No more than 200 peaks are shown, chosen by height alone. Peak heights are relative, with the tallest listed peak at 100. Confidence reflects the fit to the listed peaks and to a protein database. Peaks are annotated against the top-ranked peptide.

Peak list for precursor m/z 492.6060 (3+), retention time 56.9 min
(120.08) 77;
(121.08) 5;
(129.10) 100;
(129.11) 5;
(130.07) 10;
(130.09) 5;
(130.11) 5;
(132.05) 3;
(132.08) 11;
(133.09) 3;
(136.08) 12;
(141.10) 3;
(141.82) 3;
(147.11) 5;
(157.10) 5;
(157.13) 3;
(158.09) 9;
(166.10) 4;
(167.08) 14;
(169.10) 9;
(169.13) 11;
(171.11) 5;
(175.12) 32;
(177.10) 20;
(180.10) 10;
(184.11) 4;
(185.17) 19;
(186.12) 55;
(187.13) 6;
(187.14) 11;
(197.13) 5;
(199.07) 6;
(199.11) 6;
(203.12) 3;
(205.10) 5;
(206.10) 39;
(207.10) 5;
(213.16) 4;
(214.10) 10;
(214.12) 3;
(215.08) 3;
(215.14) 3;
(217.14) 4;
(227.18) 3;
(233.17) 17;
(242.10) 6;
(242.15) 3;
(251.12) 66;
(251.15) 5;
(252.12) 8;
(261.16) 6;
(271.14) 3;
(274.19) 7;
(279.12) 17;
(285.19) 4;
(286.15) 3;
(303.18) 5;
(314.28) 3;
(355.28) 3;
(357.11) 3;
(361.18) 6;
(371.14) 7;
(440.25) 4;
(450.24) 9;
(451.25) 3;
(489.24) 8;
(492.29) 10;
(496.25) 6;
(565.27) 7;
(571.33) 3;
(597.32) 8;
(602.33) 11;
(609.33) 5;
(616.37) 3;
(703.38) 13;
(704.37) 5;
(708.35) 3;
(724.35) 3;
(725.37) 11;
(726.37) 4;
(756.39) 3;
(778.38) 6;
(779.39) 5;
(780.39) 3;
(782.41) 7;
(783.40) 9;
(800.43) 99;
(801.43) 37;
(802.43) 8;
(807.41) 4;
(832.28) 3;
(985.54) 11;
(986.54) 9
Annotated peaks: [(175.12, "y1"), (361.18, "y3"), (489.24, "y4"), (602.33, "y5"), (703.38, "y6"), (800.43, "y7"), (985.54, "y9"), (279.12, "b2"), (158.09, "y1-NH3"), (286.15, "y2-H2O"), (782.41, "y7-H2O"), (783.40, "y7-NH3"), (251.12, "a2"), (285.19, "int(VGK)"), (440.25, "int(PTIQ)"), (120.08, "immonium F"), (129.11, "immonium R"), (121.08, "immonium F M+1"), (252.12, "a2 M+1"), (704.37, "y6 M+1"), (801.43, "y7 M+1"), (802.43, "y7 M+2"), (986.54, "y9 M+1")]
Candidate peptides: {"MFIVGKPTIQGER": "high"}
Formula: C66H110N18O18S; Monoisotopic mass: 1474.7966 Da; Mass error: -0.3 ppm; Explained intensity: 43%; Cleavages seen: 8 of 12; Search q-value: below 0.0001; Organism: Proteus mirabilis; Residues the ladder does not order: M1-F2, I3-V4, G5-K6, G11-E12

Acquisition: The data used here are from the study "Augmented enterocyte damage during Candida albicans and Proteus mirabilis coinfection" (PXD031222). Species listed for the study: Candida albicans and Proteus mirabilis HI4320. Sample conditions: strain: HI4320; medium: KBM cell culture medium; treatment: none (unconditioned medium); time: 5 h. Peptides were produced with trypsin as the protease. Mass spectrometer used: Q Exactive HF.